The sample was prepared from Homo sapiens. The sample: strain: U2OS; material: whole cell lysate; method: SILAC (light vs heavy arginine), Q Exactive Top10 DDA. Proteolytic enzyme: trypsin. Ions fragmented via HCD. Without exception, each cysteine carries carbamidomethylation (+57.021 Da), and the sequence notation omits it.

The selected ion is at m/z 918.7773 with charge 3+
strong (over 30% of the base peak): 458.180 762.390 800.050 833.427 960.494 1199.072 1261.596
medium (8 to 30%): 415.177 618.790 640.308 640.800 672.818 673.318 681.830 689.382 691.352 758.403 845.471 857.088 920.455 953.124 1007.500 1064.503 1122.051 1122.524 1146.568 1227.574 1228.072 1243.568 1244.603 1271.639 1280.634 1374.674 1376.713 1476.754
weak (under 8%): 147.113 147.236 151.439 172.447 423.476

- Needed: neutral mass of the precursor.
  First m/z − 1.00728, then × 3: 2753.310 Da.

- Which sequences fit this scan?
  - RNFSSVAASSGNTTLN(deam)GEDGVEQTAIK (99%)

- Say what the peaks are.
  147.113 → y1 +K
689.382 → y6
845.471 → y8 +GV
960.494 → y9 +D
1146.568 → y11 +GE
1261.596 → y12 +N(deam)
1374.674 → y13 +L
691.352 → b6
762.390 → b7 +A
833.427 → b8 +A
920.455 → b9 +S
1007.500 → b10 +S
1064.503 → b11 +G
640.308 → b13 2+ +NT
1243.568 → y12-H2O
681.830 → b14-H2O 2+